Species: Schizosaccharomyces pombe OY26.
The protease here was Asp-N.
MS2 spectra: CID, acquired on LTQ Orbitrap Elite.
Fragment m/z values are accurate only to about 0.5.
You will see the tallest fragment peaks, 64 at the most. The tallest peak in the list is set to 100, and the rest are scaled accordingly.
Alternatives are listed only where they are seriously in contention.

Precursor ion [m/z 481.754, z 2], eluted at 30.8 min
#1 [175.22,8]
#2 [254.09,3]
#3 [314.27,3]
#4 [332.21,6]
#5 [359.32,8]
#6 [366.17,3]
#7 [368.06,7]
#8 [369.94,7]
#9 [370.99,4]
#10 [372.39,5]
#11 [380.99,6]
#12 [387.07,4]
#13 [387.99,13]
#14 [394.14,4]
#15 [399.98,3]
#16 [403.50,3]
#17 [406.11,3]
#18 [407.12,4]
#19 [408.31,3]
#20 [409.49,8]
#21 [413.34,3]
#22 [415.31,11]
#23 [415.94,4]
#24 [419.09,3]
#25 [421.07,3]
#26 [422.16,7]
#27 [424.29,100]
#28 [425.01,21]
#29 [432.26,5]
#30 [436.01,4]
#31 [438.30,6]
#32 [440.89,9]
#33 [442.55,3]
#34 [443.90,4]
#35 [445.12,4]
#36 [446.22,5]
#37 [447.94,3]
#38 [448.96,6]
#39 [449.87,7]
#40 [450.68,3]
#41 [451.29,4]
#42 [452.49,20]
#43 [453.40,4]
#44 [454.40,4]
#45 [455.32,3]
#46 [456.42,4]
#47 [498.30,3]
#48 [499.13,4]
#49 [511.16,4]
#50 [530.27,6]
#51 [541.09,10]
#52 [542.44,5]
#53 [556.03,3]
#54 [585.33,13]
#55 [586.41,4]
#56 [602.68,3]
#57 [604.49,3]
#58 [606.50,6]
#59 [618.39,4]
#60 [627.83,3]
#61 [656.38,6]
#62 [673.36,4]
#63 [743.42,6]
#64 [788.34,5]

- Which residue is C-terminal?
  Arginine, written R.

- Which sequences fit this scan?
  DSSASRLAR
Reliability: 0.99

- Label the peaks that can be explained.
  y8(2+) 424.29; y5-NH3 585.33; y8-H2O(2+) 415.31; y1 or a2 175.22; y3 359.32; b8 788.34